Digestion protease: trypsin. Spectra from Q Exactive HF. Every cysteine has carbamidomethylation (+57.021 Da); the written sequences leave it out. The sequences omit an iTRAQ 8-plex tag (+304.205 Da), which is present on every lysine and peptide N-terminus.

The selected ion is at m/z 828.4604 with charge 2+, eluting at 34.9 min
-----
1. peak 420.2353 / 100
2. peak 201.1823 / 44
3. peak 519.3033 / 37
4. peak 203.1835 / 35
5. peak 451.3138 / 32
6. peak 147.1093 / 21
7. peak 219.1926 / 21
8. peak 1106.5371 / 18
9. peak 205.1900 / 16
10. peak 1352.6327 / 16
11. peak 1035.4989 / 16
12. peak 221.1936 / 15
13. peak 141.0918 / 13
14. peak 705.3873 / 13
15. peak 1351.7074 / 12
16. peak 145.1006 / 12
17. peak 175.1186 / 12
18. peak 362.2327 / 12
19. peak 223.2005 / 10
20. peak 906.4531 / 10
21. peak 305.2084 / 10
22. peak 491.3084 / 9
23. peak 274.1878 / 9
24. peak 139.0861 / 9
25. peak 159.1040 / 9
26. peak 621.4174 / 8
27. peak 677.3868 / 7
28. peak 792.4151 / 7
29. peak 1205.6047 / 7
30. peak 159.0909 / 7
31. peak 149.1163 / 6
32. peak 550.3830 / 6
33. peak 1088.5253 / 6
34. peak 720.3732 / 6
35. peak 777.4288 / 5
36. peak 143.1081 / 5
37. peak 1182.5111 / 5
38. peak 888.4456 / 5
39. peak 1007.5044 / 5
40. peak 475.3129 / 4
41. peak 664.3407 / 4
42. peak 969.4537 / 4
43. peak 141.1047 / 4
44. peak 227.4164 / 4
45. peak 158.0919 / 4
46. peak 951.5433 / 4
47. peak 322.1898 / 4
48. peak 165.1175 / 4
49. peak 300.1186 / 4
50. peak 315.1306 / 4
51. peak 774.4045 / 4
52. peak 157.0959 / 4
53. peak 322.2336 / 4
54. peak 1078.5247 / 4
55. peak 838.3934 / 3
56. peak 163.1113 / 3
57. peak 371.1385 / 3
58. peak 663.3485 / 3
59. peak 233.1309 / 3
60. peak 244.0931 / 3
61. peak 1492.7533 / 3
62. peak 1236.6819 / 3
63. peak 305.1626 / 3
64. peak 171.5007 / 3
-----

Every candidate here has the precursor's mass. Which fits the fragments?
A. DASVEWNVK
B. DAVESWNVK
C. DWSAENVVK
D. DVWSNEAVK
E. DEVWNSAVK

Best fit: D
b and y ions matched in the spectrum: 7 for A, 6 for B, 6 for C, 13 for D and 8 for E.

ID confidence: 99%
Fragment assignments:
451.31 y1
550.38 y2
621.42 y3
951.54 y6
1236.68 y8
420.24 b1
519.30 b2
705.39 b3
792.42 b4
906.45 b5
1035.50 b6
1106.54 b7
1205.60 b8
774.40 b4-H2O
888.45 b5-H2O
1088.53 b7-H2O
491.31 a2
677.39 a3
1007.50 a6
244.09 internal NE
315.13 internal NEA
159.09 imm(W)
305.21 intact tag